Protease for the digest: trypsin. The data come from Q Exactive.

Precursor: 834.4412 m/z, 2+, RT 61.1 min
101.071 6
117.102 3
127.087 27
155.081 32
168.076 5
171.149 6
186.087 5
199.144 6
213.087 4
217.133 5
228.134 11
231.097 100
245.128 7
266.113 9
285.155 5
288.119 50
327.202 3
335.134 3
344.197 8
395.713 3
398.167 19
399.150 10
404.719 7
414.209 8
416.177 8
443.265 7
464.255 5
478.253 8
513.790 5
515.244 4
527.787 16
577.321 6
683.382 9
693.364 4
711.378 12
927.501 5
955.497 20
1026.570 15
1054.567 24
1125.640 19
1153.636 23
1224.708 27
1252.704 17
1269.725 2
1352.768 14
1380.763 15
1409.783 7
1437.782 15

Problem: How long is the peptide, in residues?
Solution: A total of 15 residues.

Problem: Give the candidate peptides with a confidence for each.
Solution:
1. EQRPSLPFVVVQGPD, near certain, 99%

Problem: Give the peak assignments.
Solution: 231.097 y2, 288.119 y3, 155.081 internal GP, 127.087 internal GP-CO, 1224.708 a11, 1054.567 b9, 1153.636 b10, 955.497 b8, 398.167 y4-H2O, 1125.640 a10, 1252.704 b11, 527.787 b9++, 1380.763 b12, 1437.782 b13, 1026.570 a9, 1352.768 a12, 711.378 b6, 228.134 internal VQ, 399.150 y4-NH3, 683.382 a6, 416.177 y4, 414.209 b3, 344.197 internal PFV, 478.253 b8++, 443.265 internal PFVV, 404.719 b7++, 1409.783 a13, 245.128 internal PF, 171.149 internal VV-CO, 199.144 internal VV, 577.321 b10++, 101.071 imm(Q), 285.155 internal VQG, 186.087 internal QG, 217.133 internal PF-CO, 927.501 a8, 693.364 b6-H2O, 515.244 y5, 213.087 y2-H2O, 327.202 internal VVQ, 395.713 b7-H2O++

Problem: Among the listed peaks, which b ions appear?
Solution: b3, b6, b7, b8, b9, b10, b11, b12 and b13.

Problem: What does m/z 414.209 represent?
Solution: m/z 414.209 is identified as b3, representing the first 3 residues (EQR), charge 1+.

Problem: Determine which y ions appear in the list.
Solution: y2, y3, y4 and y5.